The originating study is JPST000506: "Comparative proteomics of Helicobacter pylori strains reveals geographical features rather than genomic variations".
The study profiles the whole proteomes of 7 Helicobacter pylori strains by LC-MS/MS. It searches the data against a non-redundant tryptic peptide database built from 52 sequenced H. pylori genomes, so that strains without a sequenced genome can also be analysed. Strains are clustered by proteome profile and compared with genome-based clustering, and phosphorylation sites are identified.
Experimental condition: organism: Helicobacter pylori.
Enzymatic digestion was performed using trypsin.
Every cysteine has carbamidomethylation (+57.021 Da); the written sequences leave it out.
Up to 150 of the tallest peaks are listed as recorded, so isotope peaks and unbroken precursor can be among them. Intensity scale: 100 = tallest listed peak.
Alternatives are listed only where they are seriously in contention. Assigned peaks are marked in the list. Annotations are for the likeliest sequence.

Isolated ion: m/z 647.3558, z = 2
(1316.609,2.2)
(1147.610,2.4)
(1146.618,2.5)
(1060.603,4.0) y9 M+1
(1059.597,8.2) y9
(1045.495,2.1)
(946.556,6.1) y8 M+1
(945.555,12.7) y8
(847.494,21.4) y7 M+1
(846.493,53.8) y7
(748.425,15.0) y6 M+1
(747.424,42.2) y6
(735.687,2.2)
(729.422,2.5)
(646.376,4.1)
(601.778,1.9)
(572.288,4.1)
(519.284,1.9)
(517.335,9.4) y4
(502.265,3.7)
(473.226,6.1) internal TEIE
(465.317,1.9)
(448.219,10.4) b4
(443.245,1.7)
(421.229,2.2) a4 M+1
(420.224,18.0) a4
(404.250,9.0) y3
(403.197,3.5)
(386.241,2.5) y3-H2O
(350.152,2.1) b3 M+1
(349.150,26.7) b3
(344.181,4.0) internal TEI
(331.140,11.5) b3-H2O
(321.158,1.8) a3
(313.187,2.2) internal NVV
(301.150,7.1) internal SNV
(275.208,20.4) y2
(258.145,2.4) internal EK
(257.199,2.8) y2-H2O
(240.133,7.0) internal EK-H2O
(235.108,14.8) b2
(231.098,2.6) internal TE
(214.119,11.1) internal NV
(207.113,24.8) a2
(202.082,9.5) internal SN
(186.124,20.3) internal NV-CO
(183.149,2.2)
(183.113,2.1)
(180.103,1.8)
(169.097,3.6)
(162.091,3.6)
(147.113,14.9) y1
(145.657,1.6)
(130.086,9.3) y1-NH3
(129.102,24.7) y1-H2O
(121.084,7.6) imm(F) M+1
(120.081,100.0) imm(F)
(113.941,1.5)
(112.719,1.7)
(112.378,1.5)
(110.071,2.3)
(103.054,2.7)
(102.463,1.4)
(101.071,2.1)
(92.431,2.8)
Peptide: FSNVVTEIEKK [almost certain]
Molecular formula: C58H96N14O19
Calculated mass: 1292.6976 Da
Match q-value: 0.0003